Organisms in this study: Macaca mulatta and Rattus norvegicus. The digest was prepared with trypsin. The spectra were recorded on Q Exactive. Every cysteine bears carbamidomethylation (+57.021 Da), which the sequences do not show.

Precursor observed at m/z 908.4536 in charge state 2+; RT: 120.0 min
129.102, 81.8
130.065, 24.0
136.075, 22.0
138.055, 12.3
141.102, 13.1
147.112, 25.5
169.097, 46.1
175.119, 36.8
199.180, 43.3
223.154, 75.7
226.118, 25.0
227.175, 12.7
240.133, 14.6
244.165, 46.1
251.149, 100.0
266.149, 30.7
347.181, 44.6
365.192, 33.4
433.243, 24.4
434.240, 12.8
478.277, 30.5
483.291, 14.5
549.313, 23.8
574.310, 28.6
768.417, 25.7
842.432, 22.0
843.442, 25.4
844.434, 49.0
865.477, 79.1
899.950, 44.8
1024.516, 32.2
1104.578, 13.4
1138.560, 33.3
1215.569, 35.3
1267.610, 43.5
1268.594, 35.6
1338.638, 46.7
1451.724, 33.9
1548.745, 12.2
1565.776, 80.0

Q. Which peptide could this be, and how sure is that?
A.
1. HLNLAENSSYIHVYR (fairly high)

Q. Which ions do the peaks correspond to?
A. imm. Y at 136.075, y1+ at 175.119, a2+ at 223.154, b2+ at 251.149, b3-H2O+ at 347.181, b3+ at 365.192, b4+ at 478.277, b5+ at 549.313, y4+ at 574.310, precursor-NH3++ at 899.950, y8+ at 1024.516, y9+ at 1138.560, y10+ at 1267.610, y11+ at 1338.638, y12+ at 1451.724, y13-NH3+ at 1548.745, y13+ at 1565.776

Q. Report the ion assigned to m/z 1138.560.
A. It is y9+ at m/z 1138.560: the last 9 residues (NSSYIHVYR), charge 1+.